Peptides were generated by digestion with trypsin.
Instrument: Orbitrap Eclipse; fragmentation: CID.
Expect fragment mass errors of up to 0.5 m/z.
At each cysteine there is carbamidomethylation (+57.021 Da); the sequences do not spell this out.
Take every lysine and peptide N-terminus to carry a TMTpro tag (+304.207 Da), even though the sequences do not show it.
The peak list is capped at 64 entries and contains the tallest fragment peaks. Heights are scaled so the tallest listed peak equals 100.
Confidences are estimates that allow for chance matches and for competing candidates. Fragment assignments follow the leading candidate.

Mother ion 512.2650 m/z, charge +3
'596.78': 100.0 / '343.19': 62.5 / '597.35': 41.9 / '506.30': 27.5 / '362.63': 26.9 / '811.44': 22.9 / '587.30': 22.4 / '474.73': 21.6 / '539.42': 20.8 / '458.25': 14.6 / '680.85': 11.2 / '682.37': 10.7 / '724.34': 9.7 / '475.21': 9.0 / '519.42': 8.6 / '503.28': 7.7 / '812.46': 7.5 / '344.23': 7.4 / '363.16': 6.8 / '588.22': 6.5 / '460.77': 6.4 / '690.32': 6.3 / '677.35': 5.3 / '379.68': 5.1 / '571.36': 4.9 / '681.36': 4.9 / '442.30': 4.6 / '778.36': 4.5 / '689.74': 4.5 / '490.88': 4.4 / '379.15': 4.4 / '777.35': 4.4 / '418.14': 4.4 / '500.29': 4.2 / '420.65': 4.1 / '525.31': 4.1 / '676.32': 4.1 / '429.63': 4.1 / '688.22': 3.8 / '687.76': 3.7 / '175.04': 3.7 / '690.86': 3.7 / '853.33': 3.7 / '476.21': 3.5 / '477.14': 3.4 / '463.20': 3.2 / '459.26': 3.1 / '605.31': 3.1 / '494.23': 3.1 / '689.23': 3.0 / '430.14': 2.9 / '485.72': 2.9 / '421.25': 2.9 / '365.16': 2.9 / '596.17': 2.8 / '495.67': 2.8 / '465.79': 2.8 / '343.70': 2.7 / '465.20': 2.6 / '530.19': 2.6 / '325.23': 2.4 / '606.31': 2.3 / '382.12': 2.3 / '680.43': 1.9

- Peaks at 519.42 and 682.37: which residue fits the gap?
  The match is tyrosine (Y): gap 162.95, residue mass 163.06.

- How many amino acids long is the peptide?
  Number of residues: 10.

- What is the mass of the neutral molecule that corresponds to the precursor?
  Applying (m/z − 1.00728) × 3 yields 1533.773 Da.

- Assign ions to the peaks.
  175.04 is y1, 325.23 is y3-H2O, 343.19 is y3, 362.63 is y6++, 458.25 is y4, 459.26 is y4 13C, 474.73 is b5++, 506.30 is precursor-H2O+++, 519.42 is b2, 539.42 is b6++, 587.30 is y5, 588.22 is y5 13C, 596.78 is b7++, 680.85 is b9++, 682.37 is b3, 724.34 is y6, 811.44 is b4, 812.46 is b4 13C, 853.33 is y7

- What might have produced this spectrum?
  TLYEHEDPAR
Reliability: 99%